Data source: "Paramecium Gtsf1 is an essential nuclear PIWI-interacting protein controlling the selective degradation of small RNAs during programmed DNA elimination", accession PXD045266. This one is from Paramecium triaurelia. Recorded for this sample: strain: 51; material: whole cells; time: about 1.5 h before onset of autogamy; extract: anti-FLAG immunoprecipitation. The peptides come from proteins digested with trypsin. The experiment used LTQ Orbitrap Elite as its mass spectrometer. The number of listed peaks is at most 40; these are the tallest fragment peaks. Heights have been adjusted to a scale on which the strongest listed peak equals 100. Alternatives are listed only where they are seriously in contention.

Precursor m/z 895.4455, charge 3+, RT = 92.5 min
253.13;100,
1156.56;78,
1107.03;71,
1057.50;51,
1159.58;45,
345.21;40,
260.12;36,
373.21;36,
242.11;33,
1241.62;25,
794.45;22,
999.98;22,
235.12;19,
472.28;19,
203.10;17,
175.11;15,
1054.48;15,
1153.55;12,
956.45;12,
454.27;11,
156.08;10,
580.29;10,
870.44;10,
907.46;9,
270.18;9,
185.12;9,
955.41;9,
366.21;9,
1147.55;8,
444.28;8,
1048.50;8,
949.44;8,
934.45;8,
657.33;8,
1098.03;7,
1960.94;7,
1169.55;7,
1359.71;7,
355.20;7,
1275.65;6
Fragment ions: 253.13: y(2)+, 1156.56: y(22)++, 1107.03: y(21)++, 1057.50: y(20)++, 1159.58: y(10)+, 345.21: a(4)+, 260.12: b(3)+, 373.21: b(4)+, 242.11: b(3)-H2O+, 1241.62: y(24)++, 999.98: y(19)++, 235.12: y(2)-H2O+, 472.28: b(5)+, 203.10: b(2)+, 175.11: a(2)+, 454.27: b(5)-H2O+, 156.08: y(1)+, 580.29: y(10)++, 870.44: y(16)++, 366.21: y(3)+, 1147.55: y(22)-H2O++, 444.28: a(5)+, 1048.50: y(20)-H2O++, 949.44: y(8)+, 657.33: y(6)+, 1098.03: y(21)-H2O++, 1359.71: y(12)+, 355.20: b(4)-H2O+
Ranking:
1. TTGIVVDSGDGVSHTVPIYEGYALPH, probability 99%
Modified residues: none
Error: +0.6 ppm
Matched intensity: 85%
Measured neutral mass: 2683.315 Da
Specificity: one end was not made by the enzyme